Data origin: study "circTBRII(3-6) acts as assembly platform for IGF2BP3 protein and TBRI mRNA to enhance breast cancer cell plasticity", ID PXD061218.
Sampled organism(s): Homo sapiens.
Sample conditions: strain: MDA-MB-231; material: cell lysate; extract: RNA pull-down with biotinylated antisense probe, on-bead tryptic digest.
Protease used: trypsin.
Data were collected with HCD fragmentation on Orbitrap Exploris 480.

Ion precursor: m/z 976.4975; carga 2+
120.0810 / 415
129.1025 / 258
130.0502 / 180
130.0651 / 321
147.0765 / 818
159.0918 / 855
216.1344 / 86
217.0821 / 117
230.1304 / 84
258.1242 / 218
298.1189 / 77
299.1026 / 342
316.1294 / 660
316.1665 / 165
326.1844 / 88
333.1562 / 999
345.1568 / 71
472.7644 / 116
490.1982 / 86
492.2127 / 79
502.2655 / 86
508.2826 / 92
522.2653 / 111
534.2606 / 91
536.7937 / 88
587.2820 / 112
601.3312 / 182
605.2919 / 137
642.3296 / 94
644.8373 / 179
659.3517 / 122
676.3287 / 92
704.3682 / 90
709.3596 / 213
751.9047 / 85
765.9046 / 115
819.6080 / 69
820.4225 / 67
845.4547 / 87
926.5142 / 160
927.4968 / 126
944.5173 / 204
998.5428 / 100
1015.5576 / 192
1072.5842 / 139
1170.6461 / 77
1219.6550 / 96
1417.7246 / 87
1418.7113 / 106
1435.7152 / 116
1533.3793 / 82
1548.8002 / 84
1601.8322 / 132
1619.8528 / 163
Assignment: QSKPFASVVAGFSELAWQ, probability 99%
Modified residues: none | Elemental formula: C91H134N22O26 | Error: -1.8 ppm | Intensity explained: 77% | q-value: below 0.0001 | Taxon: Homo sapiens | Neutral mass: 1950.980 Da | Stretches of unproven order: Q1-A6, S7-V8, S13-E14
Annotated peaks: {"147.0765": "y1", "333.1562": "y2", "659.3517": "b6", "845.4547": "b8", "944.5173": "b9", "472.7644": "b9^2+", "1015.5576": "b10", "508.2826": "b10^2+", "1072.5842": "b11", "536.7937": "b11^2+", "1219.6550": "b12", "1435.7152": "b14", "1548.8002": "b15", "1619.8528": "b16", "130.0502": "y1-17", "316.1294": "y2-17", "326.1844": "b3-18", "642.3296": "b6-17", "926.5142": "b9-18", "927.4968": "b9-17", "644.8373": "b13-18^2+", "1417.7246": "b14-18", "1418.7113": "b14-17", "709.3596": "b14-18^2+", "765.9046": "b15-18^2+", "1601.8322": "b16-18", "216.1344": "internal SK", "217.0821": "internal SE", "230.1304": "internal AW-28", "258.1242": "internal AW", "316.1665": "internal PFA", "502.2655": "internal PFASV", "601.3312": "internal PFASVV", "120.0810": "imm. F", "159.0918": "imm. W"}